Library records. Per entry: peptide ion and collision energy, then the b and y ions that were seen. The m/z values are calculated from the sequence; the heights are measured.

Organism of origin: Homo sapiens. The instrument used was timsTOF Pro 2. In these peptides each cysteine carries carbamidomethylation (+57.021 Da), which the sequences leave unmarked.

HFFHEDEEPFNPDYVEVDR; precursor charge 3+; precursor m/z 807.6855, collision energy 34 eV
285.135 / 42% "b2"; 290.146 / 26% "y2"; 390.698 / 49% "y6^2+"; 432.203 / 26% "b3"; 448.211 / 26% "y7^2+"; 496.738 / 47% "y8^2+"
518.257 / 42% "y4"; 536.212 / 58% "b8^2+"; 553.759 / 73% "y9^2+"; 569.262 / 18% "b4"; 584.738 / 100% "b9^2+"; 617.325 / 41% "y5"
627.293 / 26% "y10^2+"; 658.273 / 38% "b10^2+"; 675.820 / 60% "y11^2+"; 715.294 / 53% "b11^2+"; 763.820 / 51% "b12^2+"; 780.389 / 20% "y6"
813.331 / 22% "b6"; 821.334 / 52% "b13^2+"; 895.416 / 26% "y7"; 902.866 / 32% "b14^2+"; 942.374 / 36% "b7"; 952.400 / 46% "b15^2+"
992.468 / 26% "y8"; 1071.417 / 57% "b8"; 1106.511 / 27% "y9"; 1350.632 / 25% "y11"; 1429.581 / 4% "b11"

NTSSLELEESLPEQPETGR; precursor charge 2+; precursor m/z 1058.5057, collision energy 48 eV
333.188 / 57% "y3"; 503.246 / 58% "b5"; 559.283 / 67% "y5"; 632.289 / 43% "b6"; 687.342 / 50% "y6"; 816.385 / 55% "y7"
874.415 / 13% "b8"; 913.437 / 60% "y8"; 1026.521 / 43% "y9"; 1113.553 / 24% "y10"; 1242.596 / 33% "y11"; 1371.639 / 100% "y12"

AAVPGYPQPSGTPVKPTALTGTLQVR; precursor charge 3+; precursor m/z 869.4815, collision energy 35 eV
396.224 / 65% "b5"; 559.287 / 35% "b6"; 578.838 / 55% "y11^2+"; 642.885 / 85% "y12^2+"; 673.399 / 75% "y6"; 784.399 / 64% "b8"
860.457 / 38% "b18^2+"; 863.497 / 58% "y17^2+"; 887.531 / 60% "y8"; 912.023 / 6% "y18^2+"; 1024.579 / 51% "y20^2+"; 1134.621 / 100% "y22^2+"
1156.668 / 75% "y11"; 1183.147 / 45% "y23^2+"

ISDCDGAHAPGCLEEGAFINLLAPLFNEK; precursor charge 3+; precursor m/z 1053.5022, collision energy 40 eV
537.267 / 63% "y4"; 719.266 / 45% "b7"; 742.301 / 100% "b14^2+"; 747.404 / 69% "y6"; 806.822 / 57% "b15^2+"; 818.441 / 80% "y7"
838.456 / 40% "y15^2+"; 856.325 / 25% "b8"; 870.851 / 62% "b17^2+"; 931.525 / 40% "y8"; 1044.609 / 26% "y9"; 1158.652 / 43% "y10"
1206.552 / 50% "b23^2+"; 1241.467 / 30% "b12"

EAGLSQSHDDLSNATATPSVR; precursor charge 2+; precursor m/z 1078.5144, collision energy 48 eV
458.272 / 100% "y4"; 559.320 / 52% "y5"; 630.357 / 64% "y6"; 673.315 / 37% "b7"; 916.485 / 45% "y9"; 1231.628 / 40% "y12"
1240.544 / 35% "b12"; 1698.804 / 45% "y16"

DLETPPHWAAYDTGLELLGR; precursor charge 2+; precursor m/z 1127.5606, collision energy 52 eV
556.261 / 84% "b5"; 757.457 / 95% "y7"; 790.373 / 100% "b7"; 858.504 / 39% "y8"; 973.531 / 52% "y9"; 976.452 / 78% "b8"
1281.590 / 45% "b11"; 1464.748 / 41% "y13"

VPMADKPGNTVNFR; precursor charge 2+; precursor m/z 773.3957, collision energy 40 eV
399.206 / 100% "b4"; 514.233 / 98% "b5"; 642.328 / 75% "b6"; 807.411 / 11% "y7"; 904.464 / 39% "y8"; 1032.558 / 44% "y9"
1147.585 / 51% "y10"; 1218.623 / 71% "y11"; 1349.663 / 77% "y12"; 1371.673 / 75% "b13"

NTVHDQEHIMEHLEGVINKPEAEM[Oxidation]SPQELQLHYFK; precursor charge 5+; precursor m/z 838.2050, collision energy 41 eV
294.181 / 40% "y2"; 315.166 / 42% "b3"; 452.225 / 40% "b4"; 457.245 / 31% "y3"; 474.769 / 68% "y7^2+"; 594.303 / 100% "y4"
651.846 / 62% "y10^2+"; 667.793 / 67% "b11^2+"; 695.311 / 30% "b6"; 707.388 / 33% "y5"; 736.323 / 62% "b12^2+"; 792.865 / 71% "b13^2+"
824.353 / 56% "b7"; 835.446 / 34% "y6"; 935.431 / 43% "b16^2+"; 948.530 / 40% "y7"; 961.412 / 15% "b8"; 981.967 / 100% "y16^2+"
1048.995 / 72% "b18^2+"; 1077.573 / 33% "y8"; 1205.631 / 48% "y9"; 1334.579 / 22% "b11"; 1389.716 / 19% "y11"; 1536.752 / 20% "y12"

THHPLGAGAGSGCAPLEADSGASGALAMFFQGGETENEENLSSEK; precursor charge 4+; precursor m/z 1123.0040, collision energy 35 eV
363.187 / 47% "y3"; 450.219 / 67% "y4"; 450.228 / 64% "b10^2+"; 563.304 / 100% "y5"; 640.286 / 48% "y11^2+"; 677.346 / 45% "y6"
733.318 / 69% "y13^2+"; 742.857 / 16% "b16^2+"; 806.389 / 24% "y7"; 807.378 / 57% "b17^2+"; 842.427 / 61% "b9"; 899.448 / 66% "b10"
900.410 / 56% "b19^2+"; 935.432 / 55% "y8"; 972.927 / 45% "y17^2+"; 1049.475 / 12% "y9"; 1115.501 / 65% "b25^2+"; 1178.517 / 41% "y10"
1194.537 / 68% "y22^2+"; 1207.561 / 53% "b27^2+"; 1273.082 / 56% "b28^2+"; 1273.571 / 16% "y24^2+"; 1279.565 / 27% "y11"; 1522.650 / 40% "y14"

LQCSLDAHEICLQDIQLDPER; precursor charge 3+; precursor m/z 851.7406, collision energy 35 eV
242.150 / 39% "b2"; 401.214 / 56% "y3"; 402.181 / 28% "b3"; 489.213 / 39% "b4"; 493.251 / 44% "y8^2+"; 516.241 / 44% "y4"
527.735 / 65% "b9^2+"; 584.277 / 31% "b10^2+"; 629.325 / 44% "y5"; 664.292 / 51% "b11^2+"; 693.838 / 3% "y11^2+"; 717.324 / 38% "b6"
757.384 / 58% "y6"; 784.863 / 29% "b13^2+"; 842.377 / 59% "b14^2+"; 870.468 / 15% "y7"; 898.919 / 31% "b15^2+"; 918.949 / 42% "y15^2+"
962.948 / 39% "b16^2+"; 985.495 / 36% "y8"; 1054.462 / 21% "b9"; 1076.521 / 51% "y18^2+"; 1077.004 / 51% "b18^2+"; 1113.553 / 24% "y9"
1156.536 / 100% "y19^2+"; 1167.546 / 36% "b10"; 1226.638 / 10% "y10"; 1327.577 / 26% "b11"

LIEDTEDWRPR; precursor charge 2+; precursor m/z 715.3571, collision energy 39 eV
227.175 / 18% "b2"; 272.172 / 40% "y2"; 356.218 / 2% "b3"; 428.273 / 41% "y3"; 471.245 / 22% "b4"; 572.293 / 19% "b5"
614.352 / 100% "y4"; 701.335 / 21% "b6"; 729.379 / 20% "y5"; 816.362 / 46% "b7"; 858.422 / 14% "y6"; 959.469 / 23% "y7"
1074.496 / 19% "y8"; 1158.543 / 16% "b9"; 1203.539 / 13% "y9"; 1255.595 / 22% "b10"

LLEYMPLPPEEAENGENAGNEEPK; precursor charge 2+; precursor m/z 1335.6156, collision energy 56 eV
356.218 / 96% "b3"; 519.281 / 60% "b4"; 650.322 / 100% "b5"; 673.315 / 38% "y6"; 860.459 / 58% "b7"; 1158.502 / 82% "y11"
1312.649 / 64% "b11"

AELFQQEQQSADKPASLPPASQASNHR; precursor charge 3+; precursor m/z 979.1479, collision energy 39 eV
532.765 / 100% "y10^2+"; 589.298 / 42% "b5"; 712.349 / 68% "y6"; 716.868 / 54% "y14^2+"; 717.357 / 29% "b6"; 799.381 / 85% "y7"
846.399 / 52% "b7"; 870.418 / 65% "y8"; 936.460 / 62% "b17^2+"; 981.493 / 91% "y19^2+"; 1064.523 / 55% "y10"

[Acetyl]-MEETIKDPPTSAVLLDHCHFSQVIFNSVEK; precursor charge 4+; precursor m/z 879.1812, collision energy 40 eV
276.155 / 33% "y2"; 303.101 / 32% "b2"; 375.224 / 25% "y3"; 418.729 / 38% "y7^2+"; 432.144 / 21% "b3"; 462.256 / 28% "y4"
493.729 / 30% "b8^2+"; 533.191 / 35% "b4"; 576.299 / 43% "y5"; 636.295 / 38% "b11^2+"; 646.275 / 16% "b5"; 671.813 / 46% "b12^2+"
721.348 / 45% "b13^2+"; 723.367 / 40% "y6"; 836.451 / 17% "y7"; 866.417 / 68% "y14^2+"; 889.397 / 35% "b7"; 891.945 / 35% "b16^2+"
923.931 / 48% "y15^2+"; 935.520 / 41% "y8"; 980.473 / 44% "y16^2+"; 986.450 / 23% "b8"; 1037.015 / 46% "y17^2+"; 1063.578 / 29% "y9"
1086.549 / 100% "y18^2+"; 1122.068 / 24% "y19^2+"; 1150.610 / 33% "y10"; 1165.583 / 35% "y20^2+"; 1182.554 / 48% "b20^2+"; 1216.107 / 10% "y21^2+"
1264.634 / 39% "y22^2+"; 1271.582 / 23% "b11"; 1313.160 / 27% "y23^2+"; 1342.620 / 23% "b12"; 1441.688 / 33% "b13"; 1570.247 / 14% "b27^2+"